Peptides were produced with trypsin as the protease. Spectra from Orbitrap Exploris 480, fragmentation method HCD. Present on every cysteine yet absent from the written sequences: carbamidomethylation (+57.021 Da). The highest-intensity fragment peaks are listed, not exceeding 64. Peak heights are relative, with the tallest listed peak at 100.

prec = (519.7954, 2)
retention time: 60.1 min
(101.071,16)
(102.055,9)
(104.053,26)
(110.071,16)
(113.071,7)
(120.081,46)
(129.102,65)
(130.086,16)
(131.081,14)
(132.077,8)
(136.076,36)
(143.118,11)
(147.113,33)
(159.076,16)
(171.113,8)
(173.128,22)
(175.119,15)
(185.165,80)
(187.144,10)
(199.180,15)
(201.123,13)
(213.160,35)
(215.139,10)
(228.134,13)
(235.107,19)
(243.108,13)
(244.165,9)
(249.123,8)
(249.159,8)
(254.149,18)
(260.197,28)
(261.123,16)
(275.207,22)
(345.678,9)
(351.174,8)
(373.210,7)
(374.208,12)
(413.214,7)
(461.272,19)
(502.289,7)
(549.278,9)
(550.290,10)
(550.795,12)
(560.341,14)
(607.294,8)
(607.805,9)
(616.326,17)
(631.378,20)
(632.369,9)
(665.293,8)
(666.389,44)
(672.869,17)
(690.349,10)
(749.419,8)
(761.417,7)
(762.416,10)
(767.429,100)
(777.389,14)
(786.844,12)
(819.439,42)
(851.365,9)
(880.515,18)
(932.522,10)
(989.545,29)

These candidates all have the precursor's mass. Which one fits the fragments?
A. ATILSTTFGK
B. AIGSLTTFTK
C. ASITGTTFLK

ASITGTTFLK, listed as C.

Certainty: 99%
Explained peaks: 120.081 = imm F, 129.102 = y_1-H2O, 130.086 = y_1-NH3, 131.081 = a_2, 147.113 = y_1, 159.076 = b_2, 244.165 = a_3, 254.149 = b_3-H2O, 260.197 = y_2, 373.210 = b_4, 749.419 = y_7-H2O, 767.429 = y_7, 880.515 = y_8
Probably co-isolated: IVINQGLGMAVADKK, charge 3, m/z 519.63; its peaks: 213.160 = b_2, 275.207 = y_2, 461.272 = y_4, 560.341 = y_5, 631.378 = y_6, 762.416 = y_7, 819.439 = y_8, 932.522 = y_9, 989.545 = y_10